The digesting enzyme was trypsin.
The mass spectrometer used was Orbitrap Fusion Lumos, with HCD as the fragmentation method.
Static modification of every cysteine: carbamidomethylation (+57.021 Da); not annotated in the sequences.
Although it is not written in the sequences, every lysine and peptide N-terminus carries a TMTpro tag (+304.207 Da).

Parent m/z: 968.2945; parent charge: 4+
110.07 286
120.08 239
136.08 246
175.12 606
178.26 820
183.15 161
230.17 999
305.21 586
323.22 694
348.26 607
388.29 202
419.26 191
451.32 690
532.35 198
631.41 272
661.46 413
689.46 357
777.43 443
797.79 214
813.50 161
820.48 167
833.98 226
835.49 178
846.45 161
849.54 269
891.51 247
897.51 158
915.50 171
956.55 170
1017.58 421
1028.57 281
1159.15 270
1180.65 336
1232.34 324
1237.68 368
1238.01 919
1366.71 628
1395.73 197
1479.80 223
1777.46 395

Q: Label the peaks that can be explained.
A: 120.08 = immonium F, 136.08 = immonium Y, 175.12 = y1, 305.21 = tag ion, 419.26 = b1, 631.41 = b3, 777.43 = b8++, 797.79 = b12+++, 813.50 = y7, 833.98 = b9++, 835.49 = b13+++, 897.51 = b15+++, 915.50 = b10++, 956.55 = y14++, 1017.58 = y9, 1159.15 = y17++, 1180.65 = y10, 1366.71 = y12, 1479.80 = y13

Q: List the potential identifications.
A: {"NLVKTNCDLYEKLGEYGFQNAILVR": "99%"}

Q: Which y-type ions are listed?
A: y1, y7, y9, y10, y12, y13, y14 and y17.

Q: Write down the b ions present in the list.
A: b1, b3, b8, b9, b10, b12, b13 and b15.

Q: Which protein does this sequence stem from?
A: Albumin (Alb, P07724), residues 410 to 434.